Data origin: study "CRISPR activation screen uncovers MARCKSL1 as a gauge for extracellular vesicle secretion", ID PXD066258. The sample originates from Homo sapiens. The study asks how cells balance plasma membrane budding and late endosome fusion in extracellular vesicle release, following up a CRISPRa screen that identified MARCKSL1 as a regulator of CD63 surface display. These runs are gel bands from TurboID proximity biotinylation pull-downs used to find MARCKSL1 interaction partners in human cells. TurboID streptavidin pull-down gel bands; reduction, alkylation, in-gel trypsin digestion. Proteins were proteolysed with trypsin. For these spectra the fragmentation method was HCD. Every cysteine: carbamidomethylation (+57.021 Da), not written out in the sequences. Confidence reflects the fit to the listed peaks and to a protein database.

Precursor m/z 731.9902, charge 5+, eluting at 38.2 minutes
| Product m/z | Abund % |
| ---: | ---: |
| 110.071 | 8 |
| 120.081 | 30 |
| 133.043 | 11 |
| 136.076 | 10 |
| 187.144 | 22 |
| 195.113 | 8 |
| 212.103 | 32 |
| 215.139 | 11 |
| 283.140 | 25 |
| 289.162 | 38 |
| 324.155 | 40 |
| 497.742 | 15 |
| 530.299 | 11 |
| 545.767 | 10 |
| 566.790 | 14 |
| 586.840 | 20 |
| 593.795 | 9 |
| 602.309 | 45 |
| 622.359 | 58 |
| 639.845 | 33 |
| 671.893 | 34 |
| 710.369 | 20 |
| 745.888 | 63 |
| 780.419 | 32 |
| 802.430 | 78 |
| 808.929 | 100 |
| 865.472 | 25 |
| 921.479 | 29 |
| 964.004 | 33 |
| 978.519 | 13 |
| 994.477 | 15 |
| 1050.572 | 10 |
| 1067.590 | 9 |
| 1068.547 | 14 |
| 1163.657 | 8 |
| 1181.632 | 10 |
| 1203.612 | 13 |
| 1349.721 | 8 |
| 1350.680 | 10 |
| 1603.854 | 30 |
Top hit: LTNLNVDRNHLEALPPEIGGCVALSVLSLRDNR
ID confidence: 0.90
Lower-ranked matches: none
Modified residues: only the fixed ones
Calculated mass: 3654.9264 Da
Intensity explained: 68%
Source protein: Protein scribble homolog (SCRIB, Q14160)
Protein positions: 314-346
Order not fixed by the main ion series: L1-T2, N3-E12, P16-E17, G20-C21, S25-D31, N32-R33
Matched peaks:
y2: 289.16
y9(2+): 530.30
y10(2+): 586.84
y11(2+): 622.36
y12(2+): 671.89
y14(2+): 780.42
y15(2+): 808.93
y16(2+): 865.47
y18(2+): 978.52
b2: 215.14
b12(2+): 710.37
b13(2+): 745.89
b14: 1603.85
b14(2+): 802.43
b17(2+): 964.00
y17-NH3(2+): 921.48
a2: 187.14
int(PP): 195.11
int(PPE): 324.16
imm. H: 110.07
imm. C(cam): 133.04